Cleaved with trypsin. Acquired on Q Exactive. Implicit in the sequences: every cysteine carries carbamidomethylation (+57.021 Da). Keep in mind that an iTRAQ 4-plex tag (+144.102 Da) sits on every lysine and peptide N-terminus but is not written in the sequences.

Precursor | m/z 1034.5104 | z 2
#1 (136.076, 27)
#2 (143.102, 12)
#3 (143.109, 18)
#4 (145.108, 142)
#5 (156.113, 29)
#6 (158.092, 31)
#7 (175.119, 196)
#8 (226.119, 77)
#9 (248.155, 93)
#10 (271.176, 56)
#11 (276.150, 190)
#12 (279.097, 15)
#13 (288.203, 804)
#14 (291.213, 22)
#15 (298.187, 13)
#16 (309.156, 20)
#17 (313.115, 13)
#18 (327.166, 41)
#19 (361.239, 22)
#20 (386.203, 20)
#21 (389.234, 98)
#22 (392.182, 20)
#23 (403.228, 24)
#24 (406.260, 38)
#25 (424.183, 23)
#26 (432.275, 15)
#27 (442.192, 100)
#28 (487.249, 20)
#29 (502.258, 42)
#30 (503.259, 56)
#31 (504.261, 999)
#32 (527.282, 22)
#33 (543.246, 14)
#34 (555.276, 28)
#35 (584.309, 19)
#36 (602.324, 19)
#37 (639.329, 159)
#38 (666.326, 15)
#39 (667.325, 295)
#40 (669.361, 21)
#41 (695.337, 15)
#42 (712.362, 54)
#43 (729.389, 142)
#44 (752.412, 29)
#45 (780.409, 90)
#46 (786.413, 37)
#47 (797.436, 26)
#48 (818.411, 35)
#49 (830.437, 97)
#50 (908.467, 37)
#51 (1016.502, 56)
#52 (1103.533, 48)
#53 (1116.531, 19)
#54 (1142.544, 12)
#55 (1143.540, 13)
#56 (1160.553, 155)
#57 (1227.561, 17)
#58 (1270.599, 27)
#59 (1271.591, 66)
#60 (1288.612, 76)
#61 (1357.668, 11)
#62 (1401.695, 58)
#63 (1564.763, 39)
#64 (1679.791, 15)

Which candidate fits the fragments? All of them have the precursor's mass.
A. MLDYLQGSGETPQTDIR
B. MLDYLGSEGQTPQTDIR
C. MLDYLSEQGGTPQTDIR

Choose A, MLDYLQGSGETPQTDIR. Match counts for b and y ions: 17 for A, 14 for B and 14 for C.

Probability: 0.99
What each peak is: b3 = 504.261, y2 = 288.203, b4 = 667.325, y1 = 175.119, b1 = 276.150, a4 = 639.329, y11 = 1160.553, y6 = 729.389, tag ion = 145.108, PQTD internal = 442.192, b2 = 389.234, y7 = 830.437, a1 = 248.155, b5 = 780.409, PQ internal = 226.119, y12 = 1288.612, y12-NH3 = 1271.591, y13 = 1401.695, y9 = 1016.502, y2-NH3 = 271.176, y6-NH3 = 712.362, y10 = 1103.533, TPQ internal = 327.166, b6 = 908.467, y1-NH3 = 158.092, a5 = 752.412, PQTDI internal = 555.276, imm(Y) = 136.076, y12-H2O = 1270.599, y3 = 403.228, a2 = 361.239, TPQ-H2O internal = 309.156, y4-NH3 = 487.249, y3-NH3 = 386.203, LDY internal = 392.182, DY internal = 279.097, y15 = 1679.791, y11-H2O iso1 = 1143.540, y11-H2O = 1142.544